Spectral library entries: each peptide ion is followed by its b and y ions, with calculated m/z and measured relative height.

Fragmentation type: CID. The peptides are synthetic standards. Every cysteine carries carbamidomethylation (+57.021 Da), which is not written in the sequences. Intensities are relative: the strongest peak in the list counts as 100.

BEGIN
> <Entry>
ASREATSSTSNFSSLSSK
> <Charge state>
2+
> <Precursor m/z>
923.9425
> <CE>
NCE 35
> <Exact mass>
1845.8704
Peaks
315.178	3 [b3+]
321.177	7 [y3+]
434.261	6 [y4+]
444.220	6 [b4+]
446.212	3 [b9++]
489.728	4 [b10++]
515.257	9 [b5+]
521.293	11 [y5+]
529.262	2 [y10++]
608.325	14 [y6+]
616.294	6 [y12++]
616.305	6 [b6+]
620.284	9 [b12++]
702.336	1 [y14++]
703.337	7 [b7+]
707.316	4 [b14++]
755.393	12 [y7+]
790.369	19 [b8+]
844.908	6 [y16++]
850.890	13 [b17++]
869.436	19 [y8+]
888.424	8 [y17++]
891.417	100 [b9+]
956.468	10 [y9+]
978.449	27 [b10+]
1057.516	7 [y10+]
1092.492	14 [b11+]
1144.548	7 [y11+]
1231.580	6 [y12+]
1239.560	20 [b12+]
1326.592	15 [b13+]
1332.628	7 [y13+]
1403.665	4 [y14+]
1413.624	7 [b14+]
1526.708	25 [b15+]
1532.708	3 [y15+]
1613.740	11 [b16+]
1700.772	10 [b17+]
END

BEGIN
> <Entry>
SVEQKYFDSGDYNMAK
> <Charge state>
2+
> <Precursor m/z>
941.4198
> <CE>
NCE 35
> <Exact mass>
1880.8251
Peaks
316.150	3 [b3+]
349.190	5 [y3+]
444.209	4 [b4+]
463.233	3 [y4+]
571.262	3 [b10++]
572.304	13 [b5+]
626.297	37 [y5+]
710.307	4 [b12++]
719.819	8 [y12++]
735.367	38 [b6+]
741.324	5 [y6+]
767.328	8 [b13++]
783.848	21 [y13++]
798.345	18 [y7+]
848.370	31 [y14++]
868.367	5 [b15++]
882.436	25 [b7+]
885.377	96 [y8+]
997.463	54 [b8+]
1000.404	40 [y9+]
1084.495	7 [b9+]
1141.516	2 [b10+]
1147.472	77 [y10+]
1256.543	30 [b11+]
1310.536	100 [y11+]
1419.606	5 [b12+]
1438.631	12 [y12+]
1533.649	5 [b13+]
1566.689	4 [y13+]
1664.690	7 [b14+]
1695.732	1 [y14+]
1735.727	4 [b15+]
END

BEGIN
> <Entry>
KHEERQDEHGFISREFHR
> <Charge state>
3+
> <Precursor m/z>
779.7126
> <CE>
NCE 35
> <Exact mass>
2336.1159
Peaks
266.161	3 [b2+]
312.178	7 [y2+]
372.699	3 [y5++]
395.204	2 [b3+]
416.215	5 [y6++]
459.246	12 [y3+]
462.220	6 [b7++]
524.246	6 [b4+]
546.291	4 [y8++]
574.802	12 [y9++]
588.289	8 [y4+]
595.271	10 [b9++]
643.331	78 [y10++]
680.347	10 [b5+]
697.316	19 [b11++]
707.852	100 [y11++]
744.390	8 [y5+]
753.858	40 [b12++]
765.366	26 [y12++]
797.374	6 [b13++]
808.406	4 [b6+]
829.395	11 [y13++]
831.422	4 [y6+]
907.446	19 [y14++]
923.433	60 [b7+]
939.946	34 [b15++]
944.506	7 [y7+]
971.967	19 [y15++]
1013.480	8 [b16++]
1036.488	13 [y16++]
1052.476	33 [b8+]
1082.009	91 [b17++]
1091.574	11 [y8+]
1105.018	12 [y17++]
1148.596	2 [y9+]
1189.534	4 [b9+]
1246.556	1 [b10+]
1285.655	1 [y10+]
1393.624	1 [b11+]
1414.698	2 [y11+]
END

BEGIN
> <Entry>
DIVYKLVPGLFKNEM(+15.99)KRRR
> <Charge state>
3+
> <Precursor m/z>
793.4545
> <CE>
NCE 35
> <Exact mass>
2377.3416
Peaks
229.118	3 [b2+]
244.164	1 [y3++]
308.212	1 [y4++]
310.176	1 [b5++]
328.187	13 [b3+]
331.220	1 [y2+]
381.729	1 [y5++]
416.252	1 [b7++]
446.251	2 [y6++]
487.321	1 [y3+]
491.250	7 [b4+]
493.289	1 [b9++]
503.272	1 [y7++]
567.320	1 [y8++]
615.416	1 [y4+]
619.345	3 [b5+]
623.366	1 [b11++]
640.854	2 [y9++]
687.413	2 [b12++]
697.396	3 [y10++]
725.907	16 [y11++]
732.429	17 [b6+]
744.435	7 [b13++]
762.452	12 [y5+]
774.433	100 [y12++]
823.967	44 [y13++]
831.497	16 [b7+]
880.509	84 [y14++]
882.474	4 [b15++]
891.494	1 [y6+]
928.550	1 [b8+]
944.557	38 [y15++]
985.572	4 [b9+]
1005.537	1 [y7+]
1024.572	1 [b17++]
1026.088	36 [y16++]
1075.623	8 [y17++]
1098.656	1 [b10+]
1102.622	22 [b18++]
1133.632	1 [y8+]
1245.724	1 [b11+]
1280.700	1 [y9+]
1373.819	2 [b12+]
1393.785	1 [y10+]
1487.862	1 [b13+]
1616.905	1 [b14+]
1760.011	1 [y14+]
END

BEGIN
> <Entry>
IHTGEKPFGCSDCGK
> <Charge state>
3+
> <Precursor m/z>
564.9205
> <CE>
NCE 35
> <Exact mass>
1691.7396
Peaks
176.603	1 [b3++]
204.134	2 [y2+]
205.113	1 [b4++]
240.100	1 [y4++]
251.150	45 [b2+]
269.635	1 [b5++]
352.198	5 [b3+]
363.631	1 [y6++]
364.165	23 [y3+]
382.208	1 [b7++]
392.142	1 [y7++]
409.219	1 [b4+]
465.676	1 [y8++]
479.192	1 [y4+]
484.253	1 [b9++]
514.202	11 [y9++]
538.262	3 [b5+]
566.224	1 [y5+]
578.250	6 [y10++]
607.785	1 [b11++]
642.771	2 [y11++]
665.298	8 [b12++]
666.357	3 [b6+]
671.282	43 [y12++]
721.806	100 [y13++]
726.255	3 [y6+]
745.314	3 [b13++]
763.410	1 [b7+]
773.824	8 [b14++]
783.276	12 [y7+]
790.335	3 [y14++]
910.478	1 [b8+]
930.344	2 [y8+]
967.500	1 [b9+]
1027.397	7 [y9+]
1155.492	1 [y10+]
1214.562	1 [b11+]
1341.556	1 [y12+]
END

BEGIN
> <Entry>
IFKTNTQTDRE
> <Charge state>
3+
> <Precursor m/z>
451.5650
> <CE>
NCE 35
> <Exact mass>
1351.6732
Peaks
148.060	2 [y1+]
195.131	1 [b3++]
245.655	1 [b4++]
261.160	15 [b2+]
302.676	1 [b5++]
304.162	2 [y2+]
324.651	2 [y5++]
353.200	4 [b6++]
375.175	3 [y6++]
389.255	1 [b3+]
417.229	11 [b7++]
419.188	6 [y3+]
432.196	1 [y7++]
467.753	1 [b8++]
482.720	2 [y8++]
490.302	1 [b4+]
520.236	29 [y4+]
525.267	1 [b9++]
546.768	100 [y9++]
603.317	4 [b10++]
604.345	2 [b5+]
620.302	57 [y10++]
648.295	5 [y5+]
705.393	2 [b6+]
749.342	1 [y6+]
833.452	1 [b7+]
863.385	1 [y7+]
964.433	1 [y8+]
END

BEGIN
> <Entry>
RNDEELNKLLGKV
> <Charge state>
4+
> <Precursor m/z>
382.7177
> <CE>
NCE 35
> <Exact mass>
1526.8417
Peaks
118.086	1 [y1+]
136.079	1 [b2++]
152.105	1 [y3++]
208.647	4 [y4++]
219.827	1 [y6+++]
246.181	1 [y2+]
258.114	15 [b4++]
265.189	2 [y5++]
271.151	7 [b2+]
295.536	15 [y8+++]
303.203	20 [y3+]
322.635	17 [b5++]
329.237	2 [y6++]
333.833	9 [b8+++]
338.550	11 [y9+++]
371.528	8 [b9+++]
379.177	1 [b6++]
386.178	3 [b3+]
386.258	3 [y7++]
409.223	6 [b10+++]
416.287	23 [y4+]
419.906	2 [y11+++]
428.230	1 [b11+++]
436.199	1 [b7++]
442.800	100 [y8++]
457.921	1 [y12+++]
500.246	27 [b8++]
507.321	79 [y9++]
515.221	16 [b4+]
529.371	4 [y5+]
556.788	23 [b9++]
571.843	2 [y10++]
613.330	1 [b10++]
629.356	1 [y11++]
644.263	7 [b5+]
657.466	1 [y6+]
686.378	1 [y12++]
757.348	1 [b6+]
871.390	1 [b7+]
999.485	1 [b8+]
END

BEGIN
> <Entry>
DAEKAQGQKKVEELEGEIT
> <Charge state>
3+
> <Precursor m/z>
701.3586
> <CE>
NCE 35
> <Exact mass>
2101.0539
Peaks
233.150	2 [y2+]
258.127	1 [b5++]
316.114	1 [b3+]
322.156	1 [b6++]
350.667	1 [b7++]
362.192	1 [y3+]
414.696	1 [b8++]
419.214	1 [y4+]
444.209	1 [b4+]
478.743	1 [b9++]
515.246	1 [b5+]
542.791	1 [b10++]
548.256	1 [y5+]
592.325	3 [b11++]
637.846	1 [y11++]
643.305	2 [b6+]
656.846	5 [b12++]
721.368	4 [b13++]
730.386	1 [y13++]
777.910	7 [b14++]
790.383	1 [y7+]
794.415	1 [y14++]
828.385	1 [b8+]
829.933	1 [y15++]
842.431	14 [b15++]
870.942	6 [b16++]
893.981	1 [y16++]
919.425	1 [y8+]
935.463	100 [b17++]
956.480	1 [b9+]
958.502	1 [y17++]
992.005	51 [b18++]
994.021	1 [y18++]
1018.494	1 [y9+]
1084.575	1 [b10+]
1146.589	1 [y10+]
1183.643	1 [b11+]
END

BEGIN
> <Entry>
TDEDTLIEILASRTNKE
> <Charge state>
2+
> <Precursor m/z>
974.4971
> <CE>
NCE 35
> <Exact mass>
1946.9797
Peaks
276.155	1 [y2+]
346.124	3 [b3+]
390.198	2 [y3+]
461.151	8 [b4+]
491.246	5 [y4+]
516.296	1 [y9++]
562.199	5 [b5+]
580.817	1 [y10++]
637.359	4 [y11++]
647.347	22 [y5+]
675.283	18 [b6+]
693.901	5 [y12++]
729.378	1 [b13++]
734.379	52 [y6+]
744.425	30 [y13++]
788.367	24 [b7+]
801.938	14 [y14++]
805.416	86 [y7+]
866.460	41 [y15++]
900.971	15 [b16++]
917.410	20 [b8+]
918.500	86 [y8+]
923.973	2 [y16++]
1030.494	24 [b9+]
1031.584	59 [y9+]
1143.578	23 [b10+]
1160.627	100 [y10+]
1214.615	7 [b11+]
1273.711	57 [y11+]
1301.647	3 [b12+]
1386.795	13 [y12+]
1457.748	18 [b13+]
1487.843	4 [y13+]
1558.796	10 [b14+]
1602.870	1 [y14+]
1672.839	12 [b15+]
1731.912	1 [y15+]
1800.934	1 [b16+]
END

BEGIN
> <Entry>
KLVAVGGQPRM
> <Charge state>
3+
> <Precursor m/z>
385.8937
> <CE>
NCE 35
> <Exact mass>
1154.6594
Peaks
150.058	8 [y1+]
171.131	1 [b3++]
202.110	13 [y3++]
242.186	3 [b2+]
256.184	17 [b5++]
266.139	5 [y4++]
284.694	6 [b6++]
294.650	5 [y5++]
306.159	3 [y2+]
313.205	11 [b7++]
323.160	31 [y6++]
341.255	11 [b3+]
372.695	5 [y7++]
377.235	64 [b8++]
403.212	100 [y3+]
408.213	6 [y8++]
412.292	15 [b4+]
457.747	3 [y9++]
511.360	46 [b5+]
514.289	7 [y10++]
531.271	7 [y4+]
568.382	9 [b6+]
588.292	3 [y5+]
625.403	6 [b7+]
645.314	7 [y6+]
744.382	1 [y7+]
753.462	4 [b8+]
815.419	1 [y8+]
850.515	1 [b9+]
END

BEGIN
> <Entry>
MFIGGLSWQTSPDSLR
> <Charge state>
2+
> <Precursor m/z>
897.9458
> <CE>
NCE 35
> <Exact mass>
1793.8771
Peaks
279.116	4 [b2+]
288.203	1 [y2+]
375.235	18 [y3+]
392.200	4 [b3+]
449.222	3 [b4+]
452.230	1 [y8++]
490.262	3 [y4+]
506.243	10 [b5+]
545.270	1 [y9++]
587.315	100 [y5+]
619.327	28 [b6+]
645.328	1 [y11++]
673.839	1 [y12++]
674.347	69 [y6+]
702.349	8 [y13++]
706.359	11 [b7+]
758.891	63 [y14++]
775.394	65 [y7+]
832.426	10 [y15++]
892.439	1 [b8+]
903.453	9 [y8+]
1020.497	25 [b9+]
1089.532	53 [y9+]
1121.545	23 [b10+]
1176.564	88 [y10+]
1208.577	26 [b11+]
1289.648	12 [y11+]
1305.630	1 [b12+]
1346.670	16 [y12+]
1403.691	31 [y13+]
1420.657	4 [b13+]
1507.689	2 [b14+]
1516.775	5 [y14+]
1620.773	4 [b15+]
1663.844	1 [y15+]
END

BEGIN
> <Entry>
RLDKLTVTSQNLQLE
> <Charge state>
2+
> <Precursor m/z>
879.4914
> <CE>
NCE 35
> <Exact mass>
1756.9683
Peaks
261.145	2 [y2+]
270.192	1 [b2+]
385.219	27 [b3+]
389.203	5 [y3+]
464.285	1 [b8++]
502.287	4 [y4+]
513.314	12 [b4+]
616.330	6 [y5+]
626.398	21 [b5+]
628.852	9 [b11++]
685.394	13 [b12++]
687.385	4 [y12++]
727.446	26 [b6+]
744.389	8 [y6+]
749.423	100 [b13++]
801.441	2 [y14++]
805.965	56 [b14++]
826.515	68 [b7+]
831.421	12 [y7+]
927.562	17 [b8+]
932.468	20 [y8+]
1014.594	9 [b9+]
1031.537	5 [y9+]
1132.584	5 [y10+]
1142.653	20 [b10+]
1245.668	3 [y11+]
1256.696	15 [b11+]
1369.780	35 [b12+]
1373.763	16 [y12+]
1488.790	2 [y13+]
1497.838	3 [b13+]
END

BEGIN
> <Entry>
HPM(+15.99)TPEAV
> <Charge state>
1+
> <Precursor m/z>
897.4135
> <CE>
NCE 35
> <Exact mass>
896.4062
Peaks
318.166	1 [y3+]
382.154	4 [b3+]
415.219	36 [y4+]
483.202	5 [b4+]
516.266	9 [y5+]
580.255	1 [b5+]
663.302	40 [y6+]
709.297	5 [b6+]
760.355	100 [y7+]
780.334	14 [b7+]
END